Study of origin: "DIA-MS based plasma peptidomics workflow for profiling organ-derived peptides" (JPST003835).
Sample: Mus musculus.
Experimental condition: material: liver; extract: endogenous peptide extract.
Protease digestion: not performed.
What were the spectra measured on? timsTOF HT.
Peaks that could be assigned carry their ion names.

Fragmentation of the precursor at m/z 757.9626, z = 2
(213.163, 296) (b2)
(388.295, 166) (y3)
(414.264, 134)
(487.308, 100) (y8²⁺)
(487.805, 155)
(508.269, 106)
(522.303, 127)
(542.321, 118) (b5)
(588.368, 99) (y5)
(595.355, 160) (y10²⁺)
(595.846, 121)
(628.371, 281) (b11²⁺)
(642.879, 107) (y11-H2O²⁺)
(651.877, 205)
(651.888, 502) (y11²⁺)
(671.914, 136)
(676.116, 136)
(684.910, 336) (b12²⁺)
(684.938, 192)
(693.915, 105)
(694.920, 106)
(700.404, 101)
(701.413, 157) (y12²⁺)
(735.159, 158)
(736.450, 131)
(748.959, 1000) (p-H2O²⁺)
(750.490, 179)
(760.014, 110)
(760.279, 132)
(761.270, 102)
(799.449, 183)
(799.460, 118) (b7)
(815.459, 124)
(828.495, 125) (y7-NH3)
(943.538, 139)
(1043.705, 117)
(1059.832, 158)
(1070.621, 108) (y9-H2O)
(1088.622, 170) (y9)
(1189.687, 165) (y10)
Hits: {"LVITDKEKAEKLK": "99%"}
Elemental formula: C68H123N17O21; Precursor mass error: +1.8 ppm; Share of listed intensity explained: 56%; Backbone bonds with an ion: 10 of 12; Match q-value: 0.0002; Source protein: Large ribosomal subunit protein eL38 (Rpl38, Q9JJI8); Neutral mass: 1513.911 Da; Stretches of unproven order: K6-E7, A9-E10